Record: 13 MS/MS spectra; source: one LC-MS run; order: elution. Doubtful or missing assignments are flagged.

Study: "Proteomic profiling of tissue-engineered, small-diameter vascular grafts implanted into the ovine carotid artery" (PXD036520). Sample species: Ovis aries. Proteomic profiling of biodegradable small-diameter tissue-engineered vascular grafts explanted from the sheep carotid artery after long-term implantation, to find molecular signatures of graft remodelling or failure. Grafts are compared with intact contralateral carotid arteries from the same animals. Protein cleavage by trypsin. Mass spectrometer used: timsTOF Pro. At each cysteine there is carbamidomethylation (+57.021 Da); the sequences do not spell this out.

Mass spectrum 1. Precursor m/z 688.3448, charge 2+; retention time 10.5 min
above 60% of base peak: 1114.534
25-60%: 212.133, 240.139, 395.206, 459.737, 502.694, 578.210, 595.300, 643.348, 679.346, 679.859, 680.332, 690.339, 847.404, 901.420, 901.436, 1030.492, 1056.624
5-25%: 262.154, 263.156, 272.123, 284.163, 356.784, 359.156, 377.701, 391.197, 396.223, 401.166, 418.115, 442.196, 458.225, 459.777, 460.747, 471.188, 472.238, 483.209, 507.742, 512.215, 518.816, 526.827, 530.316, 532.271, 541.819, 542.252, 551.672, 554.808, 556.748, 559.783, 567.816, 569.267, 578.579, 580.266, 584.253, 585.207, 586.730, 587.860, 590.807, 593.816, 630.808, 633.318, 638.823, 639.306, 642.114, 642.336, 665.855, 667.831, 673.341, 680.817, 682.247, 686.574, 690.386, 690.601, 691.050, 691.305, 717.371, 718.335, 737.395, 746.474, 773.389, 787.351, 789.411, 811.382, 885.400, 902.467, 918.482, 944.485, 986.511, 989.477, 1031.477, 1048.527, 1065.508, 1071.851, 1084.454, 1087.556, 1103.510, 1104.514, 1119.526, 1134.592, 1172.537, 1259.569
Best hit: VSAAEEELRESR (confidence 98%)
Mods: none | Precursor error: +0.8 ppm | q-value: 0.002
Fragment ions: 240.139 is b3-H2O+, 262.154 is y2+, 391.197 is y3+, 458.225 is b5+, 459.737 is y7++, 559.783 is y9++, 569.267 is b6-H2O+, 595.300 is y10++, 638.823 is y11++, 643.348 is y5-NH3+, 679.346 is parent-H2O++, 789.411 is y6+, 811.382 is b8-H2O+, 901.436 is y7-NH3+, 918.482 is y7+, 1030.492 is y8-NH3+, 1114.534 is b10+, 1172.537 is y10-NH3+, 1259.569 is y11-NH3+

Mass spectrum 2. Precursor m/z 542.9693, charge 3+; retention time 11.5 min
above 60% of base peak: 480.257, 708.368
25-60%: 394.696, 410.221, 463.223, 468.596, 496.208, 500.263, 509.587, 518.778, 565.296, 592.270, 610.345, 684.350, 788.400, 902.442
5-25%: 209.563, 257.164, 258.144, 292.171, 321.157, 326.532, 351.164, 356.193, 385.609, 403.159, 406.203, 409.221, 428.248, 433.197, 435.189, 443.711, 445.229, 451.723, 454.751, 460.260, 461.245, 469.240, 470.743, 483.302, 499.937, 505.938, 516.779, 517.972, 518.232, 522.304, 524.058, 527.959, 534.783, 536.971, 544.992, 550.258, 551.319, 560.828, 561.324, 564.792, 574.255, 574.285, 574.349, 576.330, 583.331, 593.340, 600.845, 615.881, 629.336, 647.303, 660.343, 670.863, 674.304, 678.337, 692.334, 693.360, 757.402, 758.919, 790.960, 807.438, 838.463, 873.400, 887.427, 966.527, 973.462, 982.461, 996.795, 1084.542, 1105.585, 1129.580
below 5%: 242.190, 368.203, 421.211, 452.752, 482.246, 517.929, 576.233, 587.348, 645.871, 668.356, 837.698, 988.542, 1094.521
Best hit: unidentified

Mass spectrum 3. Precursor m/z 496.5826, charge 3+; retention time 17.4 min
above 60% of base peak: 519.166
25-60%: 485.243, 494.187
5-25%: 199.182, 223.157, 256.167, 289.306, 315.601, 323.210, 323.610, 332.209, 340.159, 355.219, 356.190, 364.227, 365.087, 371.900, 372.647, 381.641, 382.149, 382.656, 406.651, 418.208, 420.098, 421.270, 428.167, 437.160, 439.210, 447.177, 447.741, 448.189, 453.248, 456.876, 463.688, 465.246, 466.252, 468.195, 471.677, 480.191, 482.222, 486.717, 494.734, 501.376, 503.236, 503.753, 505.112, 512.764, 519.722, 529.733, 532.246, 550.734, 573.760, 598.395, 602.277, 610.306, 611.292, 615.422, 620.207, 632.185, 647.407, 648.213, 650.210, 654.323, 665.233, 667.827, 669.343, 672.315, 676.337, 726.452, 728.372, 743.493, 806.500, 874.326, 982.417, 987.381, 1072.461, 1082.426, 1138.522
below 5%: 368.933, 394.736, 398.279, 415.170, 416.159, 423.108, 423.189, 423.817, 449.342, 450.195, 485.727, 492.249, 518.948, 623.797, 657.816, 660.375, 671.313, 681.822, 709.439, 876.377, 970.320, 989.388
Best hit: no peptide assigned

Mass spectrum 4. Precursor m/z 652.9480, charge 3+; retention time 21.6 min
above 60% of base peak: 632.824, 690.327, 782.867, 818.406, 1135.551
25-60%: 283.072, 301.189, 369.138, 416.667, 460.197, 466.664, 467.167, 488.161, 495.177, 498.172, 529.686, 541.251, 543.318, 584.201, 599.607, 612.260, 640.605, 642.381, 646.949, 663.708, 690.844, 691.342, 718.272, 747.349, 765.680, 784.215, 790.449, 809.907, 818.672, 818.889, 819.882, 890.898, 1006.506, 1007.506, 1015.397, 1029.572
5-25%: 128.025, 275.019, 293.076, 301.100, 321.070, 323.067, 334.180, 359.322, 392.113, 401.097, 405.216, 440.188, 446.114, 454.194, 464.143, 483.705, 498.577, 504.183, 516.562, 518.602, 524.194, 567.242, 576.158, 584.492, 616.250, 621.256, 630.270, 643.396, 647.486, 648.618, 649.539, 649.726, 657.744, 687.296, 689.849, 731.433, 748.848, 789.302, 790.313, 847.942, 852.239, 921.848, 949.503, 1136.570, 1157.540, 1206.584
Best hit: unidentified
Several fragments fit a peptide of similar m/z: CCAADDKEGCFVLEGPK (3+), giving 301.189 is y3+, 321.070 is b2+, 543.318 is y5+, 642.381 is y6+, 1006.506 is y9+, 1135.551 is y10+

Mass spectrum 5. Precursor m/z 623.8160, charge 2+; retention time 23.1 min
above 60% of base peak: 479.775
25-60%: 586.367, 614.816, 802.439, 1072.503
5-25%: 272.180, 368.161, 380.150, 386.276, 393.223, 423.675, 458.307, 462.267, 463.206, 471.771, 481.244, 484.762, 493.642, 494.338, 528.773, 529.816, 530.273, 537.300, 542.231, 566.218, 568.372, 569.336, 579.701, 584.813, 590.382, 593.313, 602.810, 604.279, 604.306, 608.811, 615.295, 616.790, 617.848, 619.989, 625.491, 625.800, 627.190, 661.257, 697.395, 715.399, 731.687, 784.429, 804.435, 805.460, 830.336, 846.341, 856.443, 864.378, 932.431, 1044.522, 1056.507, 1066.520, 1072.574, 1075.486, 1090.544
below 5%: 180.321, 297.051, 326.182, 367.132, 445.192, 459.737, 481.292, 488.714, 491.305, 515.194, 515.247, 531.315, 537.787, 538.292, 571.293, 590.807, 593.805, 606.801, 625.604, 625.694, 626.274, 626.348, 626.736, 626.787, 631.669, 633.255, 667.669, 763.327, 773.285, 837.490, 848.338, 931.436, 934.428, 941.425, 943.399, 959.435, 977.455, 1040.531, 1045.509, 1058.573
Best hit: (ac)-MDRSEQGLLR (confidence 99%)
Mods: acetylation on the N-terminus | Precursor error: +3.1 ppm | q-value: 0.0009
Fragment ions: 423.675 is b7++, 445.192 is b3+, 458.307 is y4+, 479.775 is y8++, 515.194 is b4-NH3+, 528.773 is y9-NH3++, 569.336 is y5-NH3+, 586.367 is y5+, 614.816 is parent-H2O++, 615.295 is parent-NH3++, 661.257 is b5+, 697.395 is y6-H2O+, 715.399 is y6+, 784.429 is y7-H2O+, 802.439 is y7+, 846.341 is b7+, 941.425 is b8-H2O+, 959.435 is b8+, 1072.503 is b9+

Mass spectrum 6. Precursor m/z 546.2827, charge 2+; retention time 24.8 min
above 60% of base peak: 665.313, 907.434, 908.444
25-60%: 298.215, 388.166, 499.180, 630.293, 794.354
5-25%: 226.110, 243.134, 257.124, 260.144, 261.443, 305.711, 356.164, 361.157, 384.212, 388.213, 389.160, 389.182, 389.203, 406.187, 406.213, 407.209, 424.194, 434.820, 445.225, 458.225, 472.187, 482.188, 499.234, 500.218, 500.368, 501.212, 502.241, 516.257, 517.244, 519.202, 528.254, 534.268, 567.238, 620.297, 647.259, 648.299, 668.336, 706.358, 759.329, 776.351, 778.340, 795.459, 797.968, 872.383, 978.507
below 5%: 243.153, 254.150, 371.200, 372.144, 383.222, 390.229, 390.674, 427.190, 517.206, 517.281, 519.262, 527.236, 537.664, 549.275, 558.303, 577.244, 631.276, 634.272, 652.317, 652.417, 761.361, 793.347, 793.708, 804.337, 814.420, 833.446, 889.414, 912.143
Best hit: ALLEMQQMK (confidence 99%)
Mods: none | Precursor error: -0.6 ppm | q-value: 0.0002
Fragment ions: 260.144 is y2-H2O+, 298.215 is b3+, 388.166 is MQQ internal, 389.160 is y6-NH3++, 389.182 is y3-NH3+, 406.213 is y3+, 445.225 is y7-H2O++, 502.241 is y8-NH3++, 517.206 is EMQQ internal, 517.244 is y4-NH3+, 534.268 is y4+, 558.303 is b5+, 665.313 is y5+, 668.336 is b6-H2O+, 776.351 is y6-H2O+, 794.354 is y6+, 814.420 is b7+, 889.414 is y7-H2O+, 907.434 is y7+

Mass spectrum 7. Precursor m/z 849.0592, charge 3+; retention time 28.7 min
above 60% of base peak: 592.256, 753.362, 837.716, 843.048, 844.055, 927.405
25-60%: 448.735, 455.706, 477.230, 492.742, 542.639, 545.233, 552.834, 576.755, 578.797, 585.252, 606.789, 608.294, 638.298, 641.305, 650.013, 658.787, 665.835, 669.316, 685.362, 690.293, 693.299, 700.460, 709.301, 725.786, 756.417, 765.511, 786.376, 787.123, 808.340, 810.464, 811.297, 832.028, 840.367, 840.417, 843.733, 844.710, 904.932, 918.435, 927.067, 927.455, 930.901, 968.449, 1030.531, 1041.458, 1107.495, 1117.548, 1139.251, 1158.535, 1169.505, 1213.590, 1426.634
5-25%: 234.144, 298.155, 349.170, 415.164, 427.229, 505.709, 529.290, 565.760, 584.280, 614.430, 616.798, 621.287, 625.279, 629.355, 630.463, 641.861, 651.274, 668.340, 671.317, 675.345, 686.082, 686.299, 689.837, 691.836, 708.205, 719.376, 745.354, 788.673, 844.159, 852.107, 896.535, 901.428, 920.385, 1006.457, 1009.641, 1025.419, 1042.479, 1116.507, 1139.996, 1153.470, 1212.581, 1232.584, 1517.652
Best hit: WKVDGVTQNSNFQNSFTDQDSK (confidence 99%)
Mods: none | Precursor error: +1.6 ppm | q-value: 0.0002
Fragment ions: 234.144 is y2+, 298.155 is b2-NH3+, 349.170 is y3+, 448.735 is b8-H2O++, 477.230 is y4+, 585.252 is y10++, 592.256 is y5+, 606.789 is b11-NH3++, 658.787 is y11++, 668.340 is b6-NH3+, 685.362 is b6+, 693.299 is y6+, 840.367 is y7+, 843.048 is parent-H2O+++, 918.435 is b16-NH3++, 927.405 is y8+, 930.901 is y16++, 968.449 is b17-H2O++, 1041.458 is y9+, 1107.495 is y20-NH3++, 1169.505 is y10+, 1212.581 is b11-NH3+, 1517.652 is y13+

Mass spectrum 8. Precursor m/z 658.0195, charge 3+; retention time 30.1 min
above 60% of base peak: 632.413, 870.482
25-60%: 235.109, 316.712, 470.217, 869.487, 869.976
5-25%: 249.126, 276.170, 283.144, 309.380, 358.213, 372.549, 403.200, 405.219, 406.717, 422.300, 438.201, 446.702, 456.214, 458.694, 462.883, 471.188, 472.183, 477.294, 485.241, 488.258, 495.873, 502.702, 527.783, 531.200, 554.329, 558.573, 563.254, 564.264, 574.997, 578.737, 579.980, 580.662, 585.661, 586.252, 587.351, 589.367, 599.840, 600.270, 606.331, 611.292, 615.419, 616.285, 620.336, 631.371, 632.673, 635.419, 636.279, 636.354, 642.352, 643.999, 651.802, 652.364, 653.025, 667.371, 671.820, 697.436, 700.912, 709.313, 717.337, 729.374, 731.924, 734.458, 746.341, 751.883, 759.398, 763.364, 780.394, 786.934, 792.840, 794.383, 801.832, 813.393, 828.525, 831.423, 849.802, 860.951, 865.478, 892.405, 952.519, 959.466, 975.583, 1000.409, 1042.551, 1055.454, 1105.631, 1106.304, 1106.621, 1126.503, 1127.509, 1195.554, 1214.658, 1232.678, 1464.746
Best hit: AYFEKTQEELTPLFKK (confidence 90%)
Mods: none | Precursor error: +0.7 ppm | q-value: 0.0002
Fragment ions: 235.109 is b2+, 316.712 is y5++, 358.213 is PLF internal, 611.292 is b10-H2O++, 632.413 is y5+, 667.371 is y11++, 786.934 is y13-H2O++, 828.525 is y7-H2O+, 860.951 is y14-NH3++, 869.487 is y14++, 975.583 is y8+, 1126.503 is b9+, 1127.509 is b9+ isotope, 1214.658 is y10-H2O+, 1232.678 is y10+

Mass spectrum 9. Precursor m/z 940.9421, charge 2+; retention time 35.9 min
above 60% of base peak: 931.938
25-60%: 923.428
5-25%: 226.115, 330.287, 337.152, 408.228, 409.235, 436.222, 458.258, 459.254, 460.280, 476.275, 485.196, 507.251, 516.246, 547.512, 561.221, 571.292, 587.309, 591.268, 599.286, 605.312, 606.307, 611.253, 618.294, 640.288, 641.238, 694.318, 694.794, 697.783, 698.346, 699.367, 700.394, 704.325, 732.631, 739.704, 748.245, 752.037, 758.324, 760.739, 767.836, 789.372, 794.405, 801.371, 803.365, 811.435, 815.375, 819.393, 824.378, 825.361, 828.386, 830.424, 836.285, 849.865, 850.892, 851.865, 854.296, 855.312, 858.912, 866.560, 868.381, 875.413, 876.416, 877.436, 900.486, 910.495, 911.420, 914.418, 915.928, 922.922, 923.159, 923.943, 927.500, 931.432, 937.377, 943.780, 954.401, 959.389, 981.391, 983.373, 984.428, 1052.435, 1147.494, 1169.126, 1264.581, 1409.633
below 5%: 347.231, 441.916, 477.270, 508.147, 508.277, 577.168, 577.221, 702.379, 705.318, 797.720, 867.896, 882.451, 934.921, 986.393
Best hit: unidentified

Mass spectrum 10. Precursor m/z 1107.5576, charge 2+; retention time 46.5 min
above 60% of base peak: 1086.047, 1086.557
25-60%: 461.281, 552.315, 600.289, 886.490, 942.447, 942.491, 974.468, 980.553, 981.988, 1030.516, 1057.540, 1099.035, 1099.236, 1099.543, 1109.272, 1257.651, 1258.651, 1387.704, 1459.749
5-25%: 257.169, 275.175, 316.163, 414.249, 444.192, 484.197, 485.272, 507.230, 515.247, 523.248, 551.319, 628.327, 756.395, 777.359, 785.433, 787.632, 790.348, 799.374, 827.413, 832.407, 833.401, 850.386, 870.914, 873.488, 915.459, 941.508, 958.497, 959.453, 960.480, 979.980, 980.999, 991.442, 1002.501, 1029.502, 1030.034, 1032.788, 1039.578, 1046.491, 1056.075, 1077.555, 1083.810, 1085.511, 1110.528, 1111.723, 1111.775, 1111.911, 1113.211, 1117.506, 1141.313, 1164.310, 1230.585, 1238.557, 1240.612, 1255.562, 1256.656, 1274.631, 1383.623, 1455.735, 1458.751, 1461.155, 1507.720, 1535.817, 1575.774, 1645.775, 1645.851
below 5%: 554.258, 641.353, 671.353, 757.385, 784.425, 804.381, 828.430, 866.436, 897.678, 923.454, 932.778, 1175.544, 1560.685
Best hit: no reliable match

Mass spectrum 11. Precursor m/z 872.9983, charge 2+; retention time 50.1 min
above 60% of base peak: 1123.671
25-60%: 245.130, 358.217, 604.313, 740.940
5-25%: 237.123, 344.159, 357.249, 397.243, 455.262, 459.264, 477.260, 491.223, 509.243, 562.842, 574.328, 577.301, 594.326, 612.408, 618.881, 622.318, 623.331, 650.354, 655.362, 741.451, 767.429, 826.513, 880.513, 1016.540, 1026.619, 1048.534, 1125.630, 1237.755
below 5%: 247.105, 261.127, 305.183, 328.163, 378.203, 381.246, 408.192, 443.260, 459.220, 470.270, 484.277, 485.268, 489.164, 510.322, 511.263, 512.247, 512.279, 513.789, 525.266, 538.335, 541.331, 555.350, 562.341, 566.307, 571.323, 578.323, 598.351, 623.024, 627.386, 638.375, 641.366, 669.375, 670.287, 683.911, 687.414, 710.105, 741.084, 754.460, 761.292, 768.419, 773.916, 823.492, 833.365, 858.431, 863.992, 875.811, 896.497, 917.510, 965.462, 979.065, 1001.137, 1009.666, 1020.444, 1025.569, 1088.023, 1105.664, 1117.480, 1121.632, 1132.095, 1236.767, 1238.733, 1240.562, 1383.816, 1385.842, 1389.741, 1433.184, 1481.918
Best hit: TYPFLPTVVDGVVLPK (confidence 99%)
Mods: none | Precursor error: +0.5 ppm | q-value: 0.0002
Fragment ions: 237.123 is a2+, 245.130 is PF internal, 247.105 is b2-H2O+, 344.159 is b3-H2O+, 357.249 is y3+, 397.243 is PTVV internal, 408.192 is YPF internal, 455.262 is PFLP internal, 491.223 is b4-H2O+, 509.243 is b4+, 562.341 is y11++, 594.326 is a5+, 604.313 is b5-H2O+, 612.408 is y6+, 618.881 is y12++, 622.318 is b5+, 683.911 is y13-NH3++, 740.940 is y14++, 826.513 is y8+, 863.992 is parent-H2O++, 1026.619 is y10+, 1105.664 is y11-H2O+, 1123.671 is y11+, 1236.767 is y12+, 1383.816 is y13+

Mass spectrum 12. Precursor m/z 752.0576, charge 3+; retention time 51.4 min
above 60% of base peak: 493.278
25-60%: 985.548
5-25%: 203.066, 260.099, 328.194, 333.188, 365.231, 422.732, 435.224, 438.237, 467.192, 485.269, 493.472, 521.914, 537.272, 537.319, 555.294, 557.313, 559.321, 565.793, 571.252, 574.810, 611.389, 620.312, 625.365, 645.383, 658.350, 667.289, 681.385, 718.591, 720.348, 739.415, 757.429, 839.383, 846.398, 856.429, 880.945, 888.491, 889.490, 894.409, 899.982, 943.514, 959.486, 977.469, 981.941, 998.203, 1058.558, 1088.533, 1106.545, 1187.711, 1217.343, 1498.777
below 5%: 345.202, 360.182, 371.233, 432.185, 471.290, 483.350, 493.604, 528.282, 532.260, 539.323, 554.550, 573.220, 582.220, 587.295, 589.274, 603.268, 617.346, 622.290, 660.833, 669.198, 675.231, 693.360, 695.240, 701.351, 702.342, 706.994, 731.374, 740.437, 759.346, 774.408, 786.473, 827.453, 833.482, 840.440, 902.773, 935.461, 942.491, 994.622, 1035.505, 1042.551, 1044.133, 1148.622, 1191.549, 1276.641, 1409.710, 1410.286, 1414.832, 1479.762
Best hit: ATVVCLISDFYPGSVNVVWK (confidence 90%)
Mods: only the fixed ones | Precursor error: +0.3 ppm | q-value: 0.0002
Fragment ions: 333.188 is y2+, 371.233 is b4+, 493.278 is y9++, 565.793 is y10-H2O++, 574.810 is y10++, 645.383 is y5+, 739.415 is b7-H2O+, 757.429 is b7+, 888.491 is y8+, 959.486 is b9+, 985.548 is y9+, 1088.533 is b10-H2O+, 1106.545 is b10+, 1148.622 is y10+

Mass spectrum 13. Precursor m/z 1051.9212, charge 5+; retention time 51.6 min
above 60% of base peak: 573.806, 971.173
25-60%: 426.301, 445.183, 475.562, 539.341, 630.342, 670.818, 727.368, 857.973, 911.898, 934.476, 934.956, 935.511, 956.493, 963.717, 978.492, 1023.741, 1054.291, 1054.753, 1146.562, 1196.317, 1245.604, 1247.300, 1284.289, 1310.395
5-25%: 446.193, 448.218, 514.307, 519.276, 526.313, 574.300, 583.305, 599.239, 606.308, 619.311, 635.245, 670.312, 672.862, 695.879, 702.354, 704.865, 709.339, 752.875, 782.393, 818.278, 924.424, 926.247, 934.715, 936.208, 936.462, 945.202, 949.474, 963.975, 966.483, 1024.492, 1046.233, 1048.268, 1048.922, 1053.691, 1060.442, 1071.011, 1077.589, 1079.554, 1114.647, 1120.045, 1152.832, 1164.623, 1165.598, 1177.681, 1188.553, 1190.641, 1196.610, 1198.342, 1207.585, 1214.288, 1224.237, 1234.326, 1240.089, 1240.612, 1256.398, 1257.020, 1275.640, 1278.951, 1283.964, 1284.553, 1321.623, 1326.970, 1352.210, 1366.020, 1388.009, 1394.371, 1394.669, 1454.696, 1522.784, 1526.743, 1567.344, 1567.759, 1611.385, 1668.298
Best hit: none found